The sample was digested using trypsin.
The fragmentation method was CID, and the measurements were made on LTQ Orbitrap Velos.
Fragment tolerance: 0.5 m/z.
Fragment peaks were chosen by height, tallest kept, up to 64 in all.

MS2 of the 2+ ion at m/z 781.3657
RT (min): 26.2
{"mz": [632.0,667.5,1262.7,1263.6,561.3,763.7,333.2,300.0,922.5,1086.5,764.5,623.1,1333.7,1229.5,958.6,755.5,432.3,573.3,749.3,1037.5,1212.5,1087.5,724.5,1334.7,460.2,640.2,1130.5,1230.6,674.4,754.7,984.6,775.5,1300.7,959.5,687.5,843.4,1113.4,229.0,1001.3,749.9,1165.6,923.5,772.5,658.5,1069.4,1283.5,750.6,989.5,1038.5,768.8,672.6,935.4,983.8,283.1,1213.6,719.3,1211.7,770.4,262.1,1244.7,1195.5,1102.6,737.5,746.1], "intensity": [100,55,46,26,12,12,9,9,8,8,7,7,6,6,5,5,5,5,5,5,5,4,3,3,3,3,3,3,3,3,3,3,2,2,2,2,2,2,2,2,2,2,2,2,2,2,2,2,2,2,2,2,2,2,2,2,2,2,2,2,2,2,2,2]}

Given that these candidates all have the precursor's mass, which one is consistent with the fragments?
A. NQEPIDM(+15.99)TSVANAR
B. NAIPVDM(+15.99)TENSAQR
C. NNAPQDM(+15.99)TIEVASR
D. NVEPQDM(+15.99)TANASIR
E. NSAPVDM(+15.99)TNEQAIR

Answer: C (NNAPQDM(+15.99)TIEVASR).

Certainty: 99%
Peak identities:
m/z 632.0: y11 2+
m/z 667.5: y12 2+
m/z 1262.7: y11
m/z 1263.6: y11 isotope
m/z 561.3: y5
m/z 333.2: y3
m/z 300.0: b3
m/z 922.5: y8
m/z 1333.7: y12
m/z 1229.5: b11
m/z 432.3: y4
m/z 1037.5: y9
m/z 1212.5: b11-NH3
m/z 724.5: y13 2+
m/z 1334.7: y12 isotope
m/z 640.2: b6
m/z 1130.5: b10
m/z 1230.6: b11 isotope
m/z 674.4: y6
m/z 775.5: y7
m/z 1300.7: b12
m/z 1113.4: b10-NH3
m/z 229.0: b2
m/z 1001.3: b9
m/z 1165.6: y10
m/z 923.5: y8 isotope
m/z 772.5: prec-H2O 2+
m/z 1283.5: b12-NH3
m/z 1038.5: y9 isotope
m/z 1213.6: b11-NH3 isotope